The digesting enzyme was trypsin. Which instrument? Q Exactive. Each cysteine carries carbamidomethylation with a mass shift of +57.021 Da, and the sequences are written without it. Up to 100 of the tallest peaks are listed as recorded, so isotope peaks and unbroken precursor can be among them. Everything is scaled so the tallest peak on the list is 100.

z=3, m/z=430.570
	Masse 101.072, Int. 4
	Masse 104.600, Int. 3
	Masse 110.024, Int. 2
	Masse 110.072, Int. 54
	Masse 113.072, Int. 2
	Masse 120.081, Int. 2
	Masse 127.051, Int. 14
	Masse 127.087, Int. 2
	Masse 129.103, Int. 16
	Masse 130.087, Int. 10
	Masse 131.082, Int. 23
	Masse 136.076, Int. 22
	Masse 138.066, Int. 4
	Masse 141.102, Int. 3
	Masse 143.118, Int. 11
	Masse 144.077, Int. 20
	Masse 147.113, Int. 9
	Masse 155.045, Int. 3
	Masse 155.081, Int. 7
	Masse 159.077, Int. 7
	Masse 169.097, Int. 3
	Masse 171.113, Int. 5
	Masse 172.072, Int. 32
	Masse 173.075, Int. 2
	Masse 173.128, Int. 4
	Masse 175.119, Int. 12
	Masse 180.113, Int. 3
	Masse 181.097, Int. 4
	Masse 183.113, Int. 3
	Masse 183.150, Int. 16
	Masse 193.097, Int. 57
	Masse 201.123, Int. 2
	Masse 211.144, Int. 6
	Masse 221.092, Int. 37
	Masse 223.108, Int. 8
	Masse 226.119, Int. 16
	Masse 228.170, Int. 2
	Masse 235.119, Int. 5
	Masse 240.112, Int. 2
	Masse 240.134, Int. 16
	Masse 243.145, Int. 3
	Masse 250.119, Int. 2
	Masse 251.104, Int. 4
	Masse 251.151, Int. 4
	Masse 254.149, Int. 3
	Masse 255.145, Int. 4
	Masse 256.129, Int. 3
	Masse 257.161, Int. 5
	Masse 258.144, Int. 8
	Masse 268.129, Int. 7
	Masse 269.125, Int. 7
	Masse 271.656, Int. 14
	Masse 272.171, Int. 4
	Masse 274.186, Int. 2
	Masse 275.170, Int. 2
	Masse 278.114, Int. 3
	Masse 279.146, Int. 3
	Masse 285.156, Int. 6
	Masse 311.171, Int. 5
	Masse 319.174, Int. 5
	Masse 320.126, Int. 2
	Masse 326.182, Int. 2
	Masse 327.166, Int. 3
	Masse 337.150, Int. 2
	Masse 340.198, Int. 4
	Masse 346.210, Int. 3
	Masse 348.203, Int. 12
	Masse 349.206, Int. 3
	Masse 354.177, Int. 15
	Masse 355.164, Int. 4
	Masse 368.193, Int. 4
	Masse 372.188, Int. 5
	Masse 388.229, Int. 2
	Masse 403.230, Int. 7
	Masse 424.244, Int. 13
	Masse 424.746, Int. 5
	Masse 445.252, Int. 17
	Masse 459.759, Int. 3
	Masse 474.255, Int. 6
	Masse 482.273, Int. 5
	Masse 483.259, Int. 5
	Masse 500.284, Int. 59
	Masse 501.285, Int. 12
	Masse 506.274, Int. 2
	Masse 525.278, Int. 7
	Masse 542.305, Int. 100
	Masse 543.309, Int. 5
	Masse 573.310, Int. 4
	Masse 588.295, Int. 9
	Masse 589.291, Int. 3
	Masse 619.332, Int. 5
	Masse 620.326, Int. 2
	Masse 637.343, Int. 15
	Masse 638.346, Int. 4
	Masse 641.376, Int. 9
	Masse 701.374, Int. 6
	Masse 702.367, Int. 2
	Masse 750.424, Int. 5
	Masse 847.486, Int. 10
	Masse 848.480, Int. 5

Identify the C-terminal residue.
Lysine [K].

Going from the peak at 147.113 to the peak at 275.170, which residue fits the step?
The observed gap, 128.057, agrees with the residue mass of glutamine (Q), 128.059.

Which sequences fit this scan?
NGLSAPLHPGAQK (0.99)

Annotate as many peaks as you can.
101.072 imm Q, 110.072 imm H, 129.103 y1-H2O, 130.087 y1-NH3, 144.077 a2, 147.113 y1, 155.045 b2-NH3, 172.072 b2, 173.075 b2 M+1, 226.119 int PGA, 256.129 int SAP, 257.161 a3, 258.144 y2-NH3, 268.129 b3-NH3, 275.170 y2, 285.156 b3, 319.174 y6 2+, 346.210 y3, 348.203 int PLH, 349.206 int PLH M+1, 354.177 b4-H2O, 355.164 b4-NH3, 372.188 b4, 403.230 y4, 424.244 y8 2+, 424.746 y8 2+ M+1, 459.759 y9 2+, 483.259 y5-NH3, 500.284 y5, 501.285 y5 M+1, 637.343 y6, 638.346 y6 M+1, 750.424 y7, 847.486 y8

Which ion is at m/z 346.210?
m/z 346.210 is identified as y3, representing the last 3 residues (AQK), charge 1+.

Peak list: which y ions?
y1, y2, y3, y4, y5, y6, y7, y8 and y9.

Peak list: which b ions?
b2, b3 and b4.